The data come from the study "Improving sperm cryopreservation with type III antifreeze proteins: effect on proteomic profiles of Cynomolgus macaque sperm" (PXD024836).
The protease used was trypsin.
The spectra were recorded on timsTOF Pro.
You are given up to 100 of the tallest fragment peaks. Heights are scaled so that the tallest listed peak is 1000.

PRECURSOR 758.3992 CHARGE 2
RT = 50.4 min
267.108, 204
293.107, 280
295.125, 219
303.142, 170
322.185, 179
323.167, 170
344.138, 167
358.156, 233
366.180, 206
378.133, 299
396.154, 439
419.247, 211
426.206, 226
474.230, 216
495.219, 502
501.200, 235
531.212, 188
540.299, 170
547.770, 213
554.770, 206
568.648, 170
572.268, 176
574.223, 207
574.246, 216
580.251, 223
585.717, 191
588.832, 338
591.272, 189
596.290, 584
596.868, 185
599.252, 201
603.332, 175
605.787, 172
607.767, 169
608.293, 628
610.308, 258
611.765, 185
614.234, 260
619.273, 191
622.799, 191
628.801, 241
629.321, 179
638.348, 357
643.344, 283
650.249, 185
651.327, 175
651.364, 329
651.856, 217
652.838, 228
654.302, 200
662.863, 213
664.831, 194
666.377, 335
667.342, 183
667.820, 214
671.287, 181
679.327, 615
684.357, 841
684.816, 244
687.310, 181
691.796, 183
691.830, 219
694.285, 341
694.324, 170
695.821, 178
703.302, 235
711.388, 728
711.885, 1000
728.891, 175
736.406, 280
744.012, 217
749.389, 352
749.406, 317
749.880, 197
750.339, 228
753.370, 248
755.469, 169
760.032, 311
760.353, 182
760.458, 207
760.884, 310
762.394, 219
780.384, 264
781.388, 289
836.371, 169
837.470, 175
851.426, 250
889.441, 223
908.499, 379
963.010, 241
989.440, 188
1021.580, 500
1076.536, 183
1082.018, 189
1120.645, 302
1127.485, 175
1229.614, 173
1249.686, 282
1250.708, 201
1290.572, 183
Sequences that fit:
1. HEEVIATAYEIIK	secure
Modifications: none
Chemical formula: C69H110N16O22
Calculated monoisotopic mass: 1514.7981 Da
Precursor mass error: -9.4 ppm
Precursor neutral mass: 1514.784 Da
Annotated peaks: y7 at 837.47, y7^2 at 419.25, y8 +A at 908.50, y9 +I at 1021.58, y10 +V at 1120.65, y11 +E at 1249.69, b2 +HE at 267.11, b3 +E at 396.15, b4 +V at 495.22, b5 +I at 608.29, b7 +AT at 780.38, b8 +A at 851.43, b10^2 +YE at 572.27, b11^2 +I at 628.80, prec-H2O^2 at 749.41, prec-NH3^2 at 749.88